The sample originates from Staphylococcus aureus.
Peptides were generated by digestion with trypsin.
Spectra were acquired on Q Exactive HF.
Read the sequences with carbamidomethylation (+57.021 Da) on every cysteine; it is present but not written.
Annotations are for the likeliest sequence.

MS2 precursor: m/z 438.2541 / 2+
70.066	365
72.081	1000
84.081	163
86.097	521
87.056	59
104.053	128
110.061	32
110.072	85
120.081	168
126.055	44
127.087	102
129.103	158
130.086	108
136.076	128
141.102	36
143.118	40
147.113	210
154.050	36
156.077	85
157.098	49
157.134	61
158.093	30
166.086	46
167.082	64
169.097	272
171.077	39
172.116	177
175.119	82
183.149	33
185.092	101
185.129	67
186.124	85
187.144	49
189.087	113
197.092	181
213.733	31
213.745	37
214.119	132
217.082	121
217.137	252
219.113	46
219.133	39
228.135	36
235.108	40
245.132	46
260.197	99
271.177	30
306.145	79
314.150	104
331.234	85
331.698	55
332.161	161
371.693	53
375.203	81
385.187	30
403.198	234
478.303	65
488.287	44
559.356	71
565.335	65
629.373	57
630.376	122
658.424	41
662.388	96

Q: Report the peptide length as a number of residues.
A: Number of residues: 8.

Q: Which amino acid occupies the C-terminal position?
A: K, that is, lysine.

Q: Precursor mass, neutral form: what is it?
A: 874.494 Da, calculated as (m/z − 1.00728) × 2.

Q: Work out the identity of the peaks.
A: y1 147.113 | y2 260.197 | y3 331.234 | y4 478.303 | y5 565.335 | y6 662.388 | y6^2 331.698 | b2 214.119 | y1-H2O 129.103 | y1-NH3 130.086 | b2-NH3 197.092 | a2 186.124 | internal PS-CO 157.098 | internal AL-CO 157.134 | internal PS-H2O 167.082 | internal PS 185.092 | internal AL 185.129 | internal FA 219.113 | internal SF 235.108 | internal SFA 306.145 | internal PSF-H2O 314.150 | internal PSF 332.161 | internal PSFA 403.198 | imm(P) 70.066 | imm(V) 72.081 | imm(K-NH3) 84.081 | imm(L/I) 86.097 | imm(N) 87.056 | imm(F) 120.081

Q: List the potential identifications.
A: VNPSFALK (99%)